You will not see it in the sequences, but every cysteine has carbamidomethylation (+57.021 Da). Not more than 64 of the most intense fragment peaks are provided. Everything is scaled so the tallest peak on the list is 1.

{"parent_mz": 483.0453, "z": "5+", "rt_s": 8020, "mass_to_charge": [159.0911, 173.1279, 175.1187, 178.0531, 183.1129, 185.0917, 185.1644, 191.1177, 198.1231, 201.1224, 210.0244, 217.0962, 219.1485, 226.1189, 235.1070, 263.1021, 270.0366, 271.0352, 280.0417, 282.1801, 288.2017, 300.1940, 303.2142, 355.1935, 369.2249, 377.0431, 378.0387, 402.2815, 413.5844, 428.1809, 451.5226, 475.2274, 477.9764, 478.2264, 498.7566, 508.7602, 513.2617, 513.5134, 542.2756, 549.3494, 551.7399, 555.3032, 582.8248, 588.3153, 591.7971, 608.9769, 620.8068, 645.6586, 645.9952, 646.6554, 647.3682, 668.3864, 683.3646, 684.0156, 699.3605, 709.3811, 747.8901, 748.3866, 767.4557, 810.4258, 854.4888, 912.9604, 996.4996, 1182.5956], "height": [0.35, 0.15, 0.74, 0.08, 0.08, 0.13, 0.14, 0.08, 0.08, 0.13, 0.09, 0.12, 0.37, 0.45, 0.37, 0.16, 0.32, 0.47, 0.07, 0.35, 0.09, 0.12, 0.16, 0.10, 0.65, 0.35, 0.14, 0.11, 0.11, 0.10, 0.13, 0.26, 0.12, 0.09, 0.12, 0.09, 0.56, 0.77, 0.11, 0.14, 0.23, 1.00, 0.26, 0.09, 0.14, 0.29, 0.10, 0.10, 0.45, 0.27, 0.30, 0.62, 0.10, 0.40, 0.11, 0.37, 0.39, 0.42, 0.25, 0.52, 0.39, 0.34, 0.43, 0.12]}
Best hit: VFDPQSDKPSKWWTCFVKR
Confidence: high, 99%
Molecular formula: C112H163N29O29S
Theoretical neutral mass: 2410.1892 Da
Precursor error: +0.4 ppm
Intensity explained: 34%
Species: Mus musculus
Fragment ions: 175.1187 -> y1 | 303.2142 -> y2 | 402.2815 -> y3 | 549.3494 -> y4 | 709.3811 -> y5 | 355.1935 -> y5(2+) | 810.4258 -> y6 | 996.4996 -> y7 | 498.7566 -> y7(2+) | 1182.5956 -> y8 | 591.7971 -> y8(2+) | 699.3605 -> y10(2+) | 747.8901 -> y11(2+) | 912.9604 -> y14(2+) | 608.9769 -> y14(3+) | 684.0156 -> y16(3+) | 219.1485 -> a2 | 159.0911 -> imm W | 748.3866 -> y11(2+) 13C

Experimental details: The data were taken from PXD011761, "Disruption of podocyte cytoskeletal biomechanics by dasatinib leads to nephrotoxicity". The analysed material came from Mus musculus. Recorded for this sample: strain: conditionally immortalized mouse podocyte line; material: differentiated podocytes (cultured cells); treatment: dasatinib; dose: 2 µM; time: 1 h treatment; extract: phosphotyrosine immunoprecipitation, in-gel trypsin digest. enzyme=trypsin. Mass spectrometer: Q Exactive.